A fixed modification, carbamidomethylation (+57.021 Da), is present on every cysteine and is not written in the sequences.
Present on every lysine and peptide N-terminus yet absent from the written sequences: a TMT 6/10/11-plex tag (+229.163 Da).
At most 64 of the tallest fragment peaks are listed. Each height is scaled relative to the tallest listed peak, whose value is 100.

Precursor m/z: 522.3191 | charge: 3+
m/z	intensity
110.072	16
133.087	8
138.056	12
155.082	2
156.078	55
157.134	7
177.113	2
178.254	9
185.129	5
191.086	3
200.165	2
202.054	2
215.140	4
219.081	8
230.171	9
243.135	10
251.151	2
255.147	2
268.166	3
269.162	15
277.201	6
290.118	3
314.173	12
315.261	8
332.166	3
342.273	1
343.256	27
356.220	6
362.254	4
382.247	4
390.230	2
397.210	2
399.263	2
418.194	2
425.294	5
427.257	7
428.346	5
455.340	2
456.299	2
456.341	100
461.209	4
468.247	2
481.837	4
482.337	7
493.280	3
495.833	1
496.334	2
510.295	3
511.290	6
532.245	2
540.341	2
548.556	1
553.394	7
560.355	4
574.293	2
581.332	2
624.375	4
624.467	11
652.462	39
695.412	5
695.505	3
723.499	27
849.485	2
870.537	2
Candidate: LLPVAM[Oxidation]ALELIH - firm, 99%
PTMs: oxidation on M6
Molecular formula: C70[13C]4H126N15[15N]O18S
Error: +6.0 ppm
Bonds covered: 11 of 11
Source protein: Polyprenyl synthetase (Dhaf_3361, B8G2M9)
Location: 66-77
Order not shown by the fragments: none
Explained peaks: 110.072 = Imm-H, 156.078 = y1, 157.134 = internal-AL-CO, 185.129 = internal-AL, 191.086 = internal-AM[Oxidation]-CO, 215.140 = internal-LE-CO, 219.081 = internal-AM[Oxidation], 230.171 = whole tag, 243.135 = internal-LE, 251.151 = y2-H2O, 268.166 = internal-PVA, 269.162 = y2, 290.118 = internal-AM[Oxidation]A, 314.173 = internal-ALE, 315.261 = a1, 332.166 = internal-M[Oxidation]AL, 343.256 = b1, 356.220 = internal-LEL, 382.247 = y3, 427.257 = internal-ALEL, 428.346 = a2, 456.341 = b2, 461.209 = internal-M[Oxidation]ALE, 493.280 = y4-H2O, 511.290 = y4, 553.394 = b3, 624.375 = y5, 624.467 = a4, 652.462 = b4, 695.412 = y6, 695.505 = a5, 723.499 = b5, 849.485 = y8-CH4SO, 870.537 = b6

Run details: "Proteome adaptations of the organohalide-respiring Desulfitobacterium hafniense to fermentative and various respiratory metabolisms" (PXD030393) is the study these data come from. Origin (species): Desulfitobacterium hafniense DCB-2. Experimental condition: strain: DCB-2; material: cells; extract: OFF-Gel peptide fraction; fraction: 05. The protease used was trypsin. Mass spectrometer: Orbitrap Fusion Lumos. Fragmentation method: HCD.